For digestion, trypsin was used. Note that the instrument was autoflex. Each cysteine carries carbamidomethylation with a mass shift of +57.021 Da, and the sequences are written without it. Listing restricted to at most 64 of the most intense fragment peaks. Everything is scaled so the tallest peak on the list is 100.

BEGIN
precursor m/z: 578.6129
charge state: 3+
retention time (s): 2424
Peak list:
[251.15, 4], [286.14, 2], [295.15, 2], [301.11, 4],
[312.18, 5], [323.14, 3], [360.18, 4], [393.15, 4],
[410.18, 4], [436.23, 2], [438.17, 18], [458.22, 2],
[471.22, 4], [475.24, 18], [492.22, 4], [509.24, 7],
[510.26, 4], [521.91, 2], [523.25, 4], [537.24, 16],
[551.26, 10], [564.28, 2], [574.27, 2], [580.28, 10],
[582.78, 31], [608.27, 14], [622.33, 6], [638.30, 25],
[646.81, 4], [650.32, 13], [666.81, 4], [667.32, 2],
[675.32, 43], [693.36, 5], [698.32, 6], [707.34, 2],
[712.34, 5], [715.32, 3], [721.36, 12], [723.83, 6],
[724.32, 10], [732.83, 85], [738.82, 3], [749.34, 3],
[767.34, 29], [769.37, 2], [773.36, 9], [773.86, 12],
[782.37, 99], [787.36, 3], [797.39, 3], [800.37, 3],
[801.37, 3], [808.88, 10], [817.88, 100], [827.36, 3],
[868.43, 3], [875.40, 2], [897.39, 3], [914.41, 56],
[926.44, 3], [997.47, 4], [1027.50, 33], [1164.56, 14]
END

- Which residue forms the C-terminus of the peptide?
  Arginine, written R.

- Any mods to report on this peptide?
  None to report.

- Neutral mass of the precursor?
  1732.817 Da, where the mass equals 3 times (m/z − 1.00728).

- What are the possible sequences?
  #1 VAVDGQHLFEYYHR	almost certain, 99%

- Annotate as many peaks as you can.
  y13(2+) 817.88; y12(2+) 782.37; y11(2+) 732.83; y6 914.41; y10(2+) 675.32; y7 1027.50; y8(2+) 582.78; y5 767.34; y4 638.30; y3 475.24; internal-DGQH 438.17; y8 1164.56; y12-NH3(2+) 773.86; y11-NH3(2+) 724.32; y13-H2O(2+) 808.88; y12-H2O(2+) 773.36; y11-H2O(2+) 723.83; y2 312.18; y10-NH3(2+) 666.81; internal-HL 251.15; internal-DGQ 301.11; y9(2+) 646.81; internal-GQH 323.14; y6-NH3 897.39; y3-NH3 458.22; y12(3+) 521.91; y8-NH3(2+) 574.27; internal-AVD 286.14; y2-NH3 295.15; internal-GQHL 436.23; b7 707.34